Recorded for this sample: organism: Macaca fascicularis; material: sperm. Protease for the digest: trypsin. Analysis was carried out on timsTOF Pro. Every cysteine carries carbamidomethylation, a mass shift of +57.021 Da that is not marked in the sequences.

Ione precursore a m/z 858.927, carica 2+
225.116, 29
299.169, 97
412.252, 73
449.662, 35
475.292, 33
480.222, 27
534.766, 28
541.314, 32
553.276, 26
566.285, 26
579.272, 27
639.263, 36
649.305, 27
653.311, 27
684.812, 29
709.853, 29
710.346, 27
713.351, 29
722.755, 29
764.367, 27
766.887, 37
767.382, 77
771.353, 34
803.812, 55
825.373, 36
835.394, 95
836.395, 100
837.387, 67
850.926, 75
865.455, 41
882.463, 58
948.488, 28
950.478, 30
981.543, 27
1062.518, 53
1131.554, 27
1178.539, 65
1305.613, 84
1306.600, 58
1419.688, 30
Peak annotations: 299.169 (b3), 412.252 (b4), 653.311 (y12²⁺), 709.853 (y13²⁺), 764.367 (y7), 835.394 (y8), 836.395 (y8 isotope), 865.455 (b8-NH3), 882.463 (b8), 948.488 (y9), 1062.518 (y10), 1305.613 (y12)
Sequences that fit: {"NALLQDNIADAVTCAK": "80%"}
Observed mass: 1715.839 Da